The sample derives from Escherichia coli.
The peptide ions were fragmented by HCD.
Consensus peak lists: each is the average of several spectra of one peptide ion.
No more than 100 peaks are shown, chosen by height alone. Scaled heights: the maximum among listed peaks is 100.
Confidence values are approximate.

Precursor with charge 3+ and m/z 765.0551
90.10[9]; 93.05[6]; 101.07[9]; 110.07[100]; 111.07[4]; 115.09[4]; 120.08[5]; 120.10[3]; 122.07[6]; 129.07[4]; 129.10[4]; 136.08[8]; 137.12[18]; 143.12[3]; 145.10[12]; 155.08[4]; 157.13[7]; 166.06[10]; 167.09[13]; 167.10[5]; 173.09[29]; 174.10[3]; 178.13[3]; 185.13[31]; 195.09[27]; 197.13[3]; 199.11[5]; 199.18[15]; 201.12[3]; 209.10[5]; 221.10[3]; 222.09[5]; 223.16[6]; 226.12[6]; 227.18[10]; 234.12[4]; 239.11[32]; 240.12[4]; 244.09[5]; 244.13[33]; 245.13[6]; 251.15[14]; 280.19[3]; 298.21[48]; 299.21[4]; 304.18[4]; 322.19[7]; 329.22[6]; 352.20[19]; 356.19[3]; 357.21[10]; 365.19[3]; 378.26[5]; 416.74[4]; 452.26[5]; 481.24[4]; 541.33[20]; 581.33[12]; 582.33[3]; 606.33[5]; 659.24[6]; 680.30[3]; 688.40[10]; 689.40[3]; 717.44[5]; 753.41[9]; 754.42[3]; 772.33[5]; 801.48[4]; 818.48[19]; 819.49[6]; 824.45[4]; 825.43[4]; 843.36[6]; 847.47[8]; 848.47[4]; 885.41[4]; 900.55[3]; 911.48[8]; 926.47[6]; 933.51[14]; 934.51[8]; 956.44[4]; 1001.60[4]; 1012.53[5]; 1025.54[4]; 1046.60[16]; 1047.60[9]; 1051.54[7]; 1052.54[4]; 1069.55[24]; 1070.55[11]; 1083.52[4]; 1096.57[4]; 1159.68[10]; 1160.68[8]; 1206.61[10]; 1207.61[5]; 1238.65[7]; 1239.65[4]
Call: THLVSPAM[Carbamyl]AAAAAVTGHFADIR[Carbamyl]
Match probability: 0.60
Alternatives: none of these (confidence 0.40)
Assignments: 110.07: immonium H | 111.07: immonium H 13C | 120.08: immonium F | 221.10: b2-H2O | 239.11: b2 | 240.12: b2 13C | 352.20: b3 | 688.40: b7-H2O | 689.40: b7-H2O 13C | 1096.57: y21++